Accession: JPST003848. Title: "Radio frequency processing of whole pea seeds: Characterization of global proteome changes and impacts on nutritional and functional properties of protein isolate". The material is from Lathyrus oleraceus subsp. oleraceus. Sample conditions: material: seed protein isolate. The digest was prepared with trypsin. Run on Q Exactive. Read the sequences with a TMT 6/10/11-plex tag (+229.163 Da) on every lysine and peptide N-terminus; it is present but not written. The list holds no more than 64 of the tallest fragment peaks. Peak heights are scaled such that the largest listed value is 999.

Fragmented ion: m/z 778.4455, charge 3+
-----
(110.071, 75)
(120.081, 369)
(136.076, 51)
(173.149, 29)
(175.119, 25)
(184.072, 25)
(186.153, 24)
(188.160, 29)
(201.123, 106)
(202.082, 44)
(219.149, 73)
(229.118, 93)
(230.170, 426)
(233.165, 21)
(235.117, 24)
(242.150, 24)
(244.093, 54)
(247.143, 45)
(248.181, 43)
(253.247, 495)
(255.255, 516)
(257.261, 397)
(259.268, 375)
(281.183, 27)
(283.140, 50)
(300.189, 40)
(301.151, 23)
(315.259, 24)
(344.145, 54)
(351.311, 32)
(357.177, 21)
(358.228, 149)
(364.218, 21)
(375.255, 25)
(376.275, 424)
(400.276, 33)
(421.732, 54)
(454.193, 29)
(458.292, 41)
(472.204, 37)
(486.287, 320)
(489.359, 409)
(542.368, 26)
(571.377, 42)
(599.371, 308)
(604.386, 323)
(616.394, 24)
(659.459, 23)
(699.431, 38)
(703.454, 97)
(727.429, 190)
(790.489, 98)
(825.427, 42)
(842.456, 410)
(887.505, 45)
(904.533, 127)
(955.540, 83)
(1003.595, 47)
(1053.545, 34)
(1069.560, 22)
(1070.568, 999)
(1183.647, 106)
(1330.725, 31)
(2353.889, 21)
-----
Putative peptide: QQLQDLDLFVNSVDLK
Estimated confidence: weak
Runners-up: QQLQDLDIFVNSVDIK (weak)
Leucine and isoleucine cannot be told apart here.
Measured neutral mass: 2332.315 Da
Matched peaks (best match): F immonium 120.081 | internal-NS-H2O 184.072 | internal-DL-CO 201.123 | internal-NS 202.082 | internal-FV-CO 219.149 | internal-DL 229.118 | whole tag 230.170 | internal-QL 242.150 | internal-QD 244.093 | internal-FV 247.143 | internal-VNS-H2O 283.140 | internal-VNS 301.151 | internal-DLD 344.145 | internal-LQD 357.177 | b1+ 358.228 | y1+ 376.275 | a2+ 458.292 | internal-QDLD 472.204 | b2+ 486.287 | y2+ 489.359 | a3+ 571.377 | b3+ 599.371 | y3+ 604.386 | a4+ 699.431 | y4+ 703.454 | b4+ 727.429 | y5+ 790.489 | b5-NH3+ 825.427 | b5+ 842.456 | y6-NH3+ 887.505 | y6+ 904.533 | b6+ 955.540 | y7+ 1003.595 | b7-NH3+ 1053.545 | b7+ 1070.568 | b8+ 1183.647 | b9+ 1330.725